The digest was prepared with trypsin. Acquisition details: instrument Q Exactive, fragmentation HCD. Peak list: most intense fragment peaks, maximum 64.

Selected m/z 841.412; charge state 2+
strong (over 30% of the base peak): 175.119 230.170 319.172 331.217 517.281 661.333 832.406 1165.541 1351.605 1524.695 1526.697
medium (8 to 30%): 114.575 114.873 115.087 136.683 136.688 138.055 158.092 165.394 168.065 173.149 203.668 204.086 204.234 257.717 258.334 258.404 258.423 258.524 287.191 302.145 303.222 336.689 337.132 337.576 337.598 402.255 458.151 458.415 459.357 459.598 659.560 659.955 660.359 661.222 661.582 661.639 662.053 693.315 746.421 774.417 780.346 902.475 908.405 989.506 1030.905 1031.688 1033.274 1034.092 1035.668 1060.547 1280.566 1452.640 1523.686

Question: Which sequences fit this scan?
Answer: (+229.16)-TADGSLQSASSEGSR
Match probability: 99%
Close rivals: none close

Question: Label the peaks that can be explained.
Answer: 158.092 y1-NH3+ | 175.119 y1+ | 230.170 intact tag | 302.145 y3-NH3+ | 303.222 a1+ | 319.172 y3+ | 331.217 b1+ | 402.255 b2+ | 517.281 b3+ | 661.333 b5+ | 693.315 y7+ | 746.421 a6+ | 774.417 b6+ | 780.346 y8+ | 832.406 precursor-H2O++ | 902.475 b7+ | 908.405 y9+ | 989.506 b8+ | 1060.547 b9+ | 1165.541 y12+ | 1280.566 y13+ | 1351.605 y14+

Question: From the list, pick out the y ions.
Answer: y1, y3, y7, y8, y9, y12, y13 and y14.